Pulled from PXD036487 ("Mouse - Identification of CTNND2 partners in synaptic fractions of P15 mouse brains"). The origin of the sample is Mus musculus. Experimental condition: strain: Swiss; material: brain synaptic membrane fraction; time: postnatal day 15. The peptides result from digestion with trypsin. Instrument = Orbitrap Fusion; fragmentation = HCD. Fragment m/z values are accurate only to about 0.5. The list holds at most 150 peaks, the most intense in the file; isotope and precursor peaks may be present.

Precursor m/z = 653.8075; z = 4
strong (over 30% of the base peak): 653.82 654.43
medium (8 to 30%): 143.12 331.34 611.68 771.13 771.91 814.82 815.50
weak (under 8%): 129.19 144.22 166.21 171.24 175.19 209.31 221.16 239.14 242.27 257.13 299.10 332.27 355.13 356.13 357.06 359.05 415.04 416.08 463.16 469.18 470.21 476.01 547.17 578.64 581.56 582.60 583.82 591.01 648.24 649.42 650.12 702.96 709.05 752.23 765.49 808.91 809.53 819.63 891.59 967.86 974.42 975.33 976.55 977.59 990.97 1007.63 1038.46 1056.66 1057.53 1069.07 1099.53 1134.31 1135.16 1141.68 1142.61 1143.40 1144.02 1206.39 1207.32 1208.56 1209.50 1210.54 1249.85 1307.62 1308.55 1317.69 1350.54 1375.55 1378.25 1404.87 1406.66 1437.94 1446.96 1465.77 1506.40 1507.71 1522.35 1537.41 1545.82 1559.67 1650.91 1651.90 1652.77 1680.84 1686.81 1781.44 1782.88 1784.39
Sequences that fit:
1. GIMGEDTRNPHHTLNYDSNERR (confidence 99%)
Modifications: none
Elemental formula: C106H166N38O38S
Calculated mass: 2611.1946 Da
Precursor error: +2.4 ppm
Explained intensity: 27%
Cleavages seen: 8 of 21
Organism: Mus musculus
Peak annotations:
- a_2, 143.12
- y_2++, 166.21
- b_2, 171.24
- y_1, 175.19
- y_2, 331.34
- b_4, 359.05
- y_11+++, 469.18
- y_13+++, 547.17
- p-H2O++++, 649.42
- y_11++, 702.96
- y_17+++, 709.05
- y_18+++, 752.23
- y_19+++ or y_12++, 771.13
- y_20-H2O+++, 808.91
- y_20+++, 814.82
- b_9, 974.42
- b_9 iso1, 975.33
- b_17++, 976.55
- b_20++, 1141.68
- b_11, 1208.56
- b_11 iso1, 1209.50